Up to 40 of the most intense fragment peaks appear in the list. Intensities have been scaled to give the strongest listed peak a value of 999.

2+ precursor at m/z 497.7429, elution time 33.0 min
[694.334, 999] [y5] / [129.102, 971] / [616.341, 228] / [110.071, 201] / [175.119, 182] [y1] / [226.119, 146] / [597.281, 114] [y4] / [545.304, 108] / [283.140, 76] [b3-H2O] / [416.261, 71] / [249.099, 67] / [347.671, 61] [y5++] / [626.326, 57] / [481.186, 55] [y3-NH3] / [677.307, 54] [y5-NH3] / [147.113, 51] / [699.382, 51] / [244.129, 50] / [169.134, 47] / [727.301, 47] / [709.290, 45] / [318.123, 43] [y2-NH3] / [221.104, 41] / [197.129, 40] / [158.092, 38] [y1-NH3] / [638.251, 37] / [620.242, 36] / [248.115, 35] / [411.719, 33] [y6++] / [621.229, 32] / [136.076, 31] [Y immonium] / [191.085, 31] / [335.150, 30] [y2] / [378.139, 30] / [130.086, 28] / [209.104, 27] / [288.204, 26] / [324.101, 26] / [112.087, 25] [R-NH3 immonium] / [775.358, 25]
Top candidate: GDKPVYC(+57.02)R
Match probability: 0.99
Modifications: carbamidomethylation on C7
Monoisotopic mass: 993.4702 Da
Mass error: +1.1 ppm
Intensity explained: 41%
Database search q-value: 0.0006
Order taken from the database: G1-D2, V5-Y6

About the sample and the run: Proteins were digested with trypsin. Instrument = Orbitrap Exploris 480; fragmentation = HCD.